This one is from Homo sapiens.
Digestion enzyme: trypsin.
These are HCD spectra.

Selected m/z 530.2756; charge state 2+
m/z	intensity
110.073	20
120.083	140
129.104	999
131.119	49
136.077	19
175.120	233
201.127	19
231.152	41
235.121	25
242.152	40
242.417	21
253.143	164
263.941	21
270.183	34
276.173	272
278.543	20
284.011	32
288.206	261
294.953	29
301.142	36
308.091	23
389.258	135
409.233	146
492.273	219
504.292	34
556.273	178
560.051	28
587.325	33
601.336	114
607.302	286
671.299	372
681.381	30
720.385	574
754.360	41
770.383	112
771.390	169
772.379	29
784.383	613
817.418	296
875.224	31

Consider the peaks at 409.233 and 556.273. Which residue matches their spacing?
A difference of 147.040 is observed; it matches methionine (M) with oxidation, residue mass 147.035.

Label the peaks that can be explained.
imm H 110.073
imm F 120.083
y1 175.120
b2 276.173
b3 389.258
y3 409.233
y4-CH4SO 492.273
y4 556.273
b5-CH4SO 587.325
y5-CH4SO 607.302
y5 671.299
y6-CH4SO 720.385
y6 784.383

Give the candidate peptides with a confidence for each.
1. FKIDM(+15.99)PHR, 99%

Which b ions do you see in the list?
b2 and b3.

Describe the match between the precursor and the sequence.
Error +3.3 ppm vs. calculated m/z 530.2738.